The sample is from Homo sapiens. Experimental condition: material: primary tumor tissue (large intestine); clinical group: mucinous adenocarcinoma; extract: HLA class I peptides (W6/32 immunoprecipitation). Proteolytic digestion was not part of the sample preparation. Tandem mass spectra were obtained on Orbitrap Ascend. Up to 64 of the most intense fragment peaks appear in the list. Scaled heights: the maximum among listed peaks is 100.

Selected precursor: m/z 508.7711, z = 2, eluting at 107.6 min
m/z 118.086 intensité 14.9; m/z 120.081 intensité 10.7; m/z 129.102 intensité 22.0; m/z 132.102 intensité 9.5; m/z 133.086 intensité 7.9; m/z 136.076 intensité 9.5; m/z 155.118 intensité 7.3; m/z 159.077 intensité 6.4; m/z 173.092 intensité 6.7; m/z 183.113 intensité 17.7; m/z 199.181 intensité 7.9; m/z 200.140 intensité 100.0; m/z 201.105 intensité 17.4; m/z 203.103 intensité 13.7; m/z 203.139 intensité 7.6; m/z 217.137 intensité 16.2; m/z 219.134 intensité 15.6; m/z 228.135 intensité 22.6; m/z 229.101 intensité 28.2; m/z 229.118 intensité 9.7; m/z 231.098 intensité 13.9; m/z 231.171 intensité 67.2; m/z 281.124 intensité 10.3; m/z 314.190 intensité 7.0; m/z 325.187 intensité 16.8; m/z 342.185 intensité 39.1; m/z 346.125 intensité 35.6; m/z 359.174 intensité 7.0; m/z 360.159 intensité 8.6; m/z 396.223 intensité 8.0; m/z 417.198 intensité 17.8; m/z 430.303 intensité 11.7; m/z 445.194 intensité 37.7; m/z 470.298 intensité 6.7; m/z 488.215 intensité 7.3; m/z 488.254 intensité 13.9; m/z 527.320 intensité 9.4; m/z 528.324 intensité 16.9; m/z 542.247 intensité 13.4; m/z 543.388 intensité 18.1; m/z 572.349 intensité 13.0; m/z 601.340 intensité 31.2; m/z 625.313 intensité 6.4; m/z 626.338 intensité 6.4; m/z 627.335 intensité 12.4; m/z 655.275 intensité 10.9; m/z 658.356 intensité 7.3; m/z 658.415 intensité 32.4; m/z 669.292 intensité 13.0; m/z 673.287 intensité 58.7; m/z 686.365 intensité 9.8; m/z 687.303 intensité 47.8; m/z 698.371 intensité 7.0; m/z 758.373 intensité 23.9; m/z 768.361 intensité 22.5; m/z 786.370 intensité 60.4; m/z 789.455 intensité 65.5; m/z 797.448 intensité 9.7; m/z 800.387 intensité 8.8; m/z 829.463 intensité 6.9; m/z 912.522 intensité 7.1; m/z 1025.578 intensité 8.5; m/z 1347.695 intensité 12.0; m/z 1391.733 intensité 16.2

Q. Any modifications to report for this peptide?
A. Nope.

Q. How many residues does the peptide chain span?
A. 9 residues long.

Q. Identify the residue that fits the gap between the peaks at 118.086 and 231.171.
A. The match is leucine or isoleucine (L/I): gap 113.085, residue mass 113.084.

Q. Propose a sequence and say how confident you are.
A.
#1 TEDVPMILV	99%

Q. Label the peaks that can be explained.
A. y1 = 118.086; y2 = 231.171; y5 = 572.349; b2 = 231.098; b3 = 346.125; b4 = 445.194; b5 = 542.247; b6 = 673.287; b7 = 786.370; b6-H2O = 655.275; b7-H2O = 768.361; a2 = 203.103; a4 = 417.198; a7 = 758.373; internal-PMI = 342.185
Further peaks fit a co-eluting peptide: NLMDIKIGL/2 at m/z 508.79, with y1 = 132.102; b2 = 228.135; b3 = 359.174; y4 = 430.303; y5 = 543.388; y6 = 658.415; y7 = 789.455